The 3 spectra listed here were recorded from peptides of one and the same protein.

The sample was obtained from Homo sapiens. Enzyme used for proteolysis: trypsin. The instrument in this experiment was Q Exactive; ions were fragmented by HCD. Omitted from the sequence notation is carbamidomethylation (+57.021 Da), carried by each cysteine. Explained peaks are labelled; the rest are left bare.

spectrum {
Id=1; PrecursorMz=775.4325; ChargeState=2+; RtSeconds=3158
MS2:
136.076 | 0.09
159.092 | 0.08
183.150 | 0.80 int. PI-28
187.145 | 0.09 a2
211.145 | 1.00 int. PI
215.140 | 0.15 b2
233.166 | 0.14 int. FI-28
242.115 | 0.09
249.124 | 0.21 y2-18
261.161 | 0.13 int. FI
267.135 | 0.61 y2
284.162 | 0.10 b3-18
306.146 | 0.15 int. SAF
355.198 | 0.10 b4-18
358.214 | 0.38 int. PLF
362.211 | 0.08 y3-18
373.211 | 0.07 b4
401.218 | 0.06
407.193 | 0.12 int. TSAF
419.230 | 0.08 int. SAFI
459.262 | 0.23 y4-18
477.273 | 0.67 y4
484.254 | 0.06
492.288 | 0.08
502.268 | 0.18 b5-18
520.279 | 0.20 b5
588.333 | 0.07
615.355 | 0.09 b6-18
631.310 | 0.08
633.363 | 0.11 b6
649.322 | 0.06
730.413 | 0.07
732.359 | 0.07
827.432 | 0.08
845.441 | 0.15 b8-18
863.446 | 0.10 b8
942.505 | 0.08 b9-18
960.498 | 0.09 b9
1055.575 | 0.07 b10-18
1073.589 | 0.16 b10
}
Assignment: LTSAFIETPIPLFT, probability 99%

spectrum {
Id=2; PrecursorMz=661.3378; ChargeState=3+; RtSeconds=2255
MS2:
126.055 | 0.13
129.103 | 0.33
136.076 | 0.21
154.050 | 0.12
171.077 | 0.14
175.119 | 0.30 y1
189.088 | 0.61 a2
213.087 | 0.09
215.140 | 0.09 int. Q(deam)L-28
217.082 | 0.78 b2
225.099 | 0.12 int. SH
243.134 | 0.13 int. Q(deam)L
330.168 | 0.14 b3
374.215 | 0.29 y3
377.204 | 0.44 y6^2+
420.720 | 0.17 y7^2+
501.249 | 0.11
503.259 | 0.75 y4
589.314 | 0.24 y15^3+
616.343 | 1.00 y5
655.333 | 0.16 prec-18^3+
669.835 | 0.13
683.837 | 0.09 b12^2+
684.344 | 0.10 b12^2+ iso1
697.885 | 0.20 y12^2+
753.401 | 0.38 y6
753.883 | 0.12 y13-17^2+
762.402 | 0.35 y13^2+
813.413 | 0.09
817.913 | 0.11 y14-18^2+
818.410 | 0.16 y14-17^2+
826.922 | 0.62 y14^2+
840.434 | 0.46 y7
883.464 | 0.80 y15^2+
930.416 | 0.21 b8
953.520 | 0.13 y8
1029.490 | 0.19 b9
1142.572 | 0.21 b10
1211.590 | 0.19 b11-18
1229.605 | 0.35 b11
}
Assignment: SQ(deam)LEEGREVLSHLQ(deam)AQR, probability 95%

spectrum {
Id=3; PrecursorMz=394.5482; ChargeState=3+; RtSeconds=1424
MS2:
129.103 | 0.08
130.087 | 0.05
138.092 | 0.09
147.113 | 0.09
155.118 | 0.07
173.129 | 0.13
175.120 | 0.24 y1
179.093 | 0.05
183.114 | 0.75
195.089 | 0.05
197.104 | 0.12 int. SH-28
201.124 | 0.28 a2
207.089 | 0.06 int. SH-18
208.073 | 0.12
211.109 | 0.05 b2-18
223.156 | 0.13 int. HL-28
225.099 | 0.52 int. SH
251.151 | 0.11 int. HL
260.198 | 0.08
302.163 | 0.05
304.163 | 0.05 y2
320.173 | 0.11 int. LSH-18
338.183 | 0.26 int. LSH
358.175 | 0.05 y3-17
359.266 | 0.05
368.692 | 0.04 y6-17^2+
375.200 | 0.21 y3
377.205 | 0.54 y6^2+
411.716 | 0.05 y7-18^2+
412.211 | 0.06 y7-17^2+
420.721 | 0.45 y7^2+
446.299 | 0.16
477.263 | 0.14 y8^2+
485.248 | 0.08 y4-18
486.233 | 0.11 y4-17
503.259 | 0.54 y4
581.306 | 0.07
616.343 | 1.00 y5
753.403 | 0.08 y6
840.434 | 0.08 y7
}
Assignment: EVLSHLQAQ(deam)R, probability 99%

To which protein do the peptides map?
Filensin (BFSP1, Q12934).

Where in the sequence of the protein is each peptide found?
SQLEEGREVLSHLQAQR (223-239), EVLSHLQAQR (230-239), LTSAFIETPIPLFT (320-333).

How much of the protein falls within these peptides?
Coverage = 31/665 residues = 5%.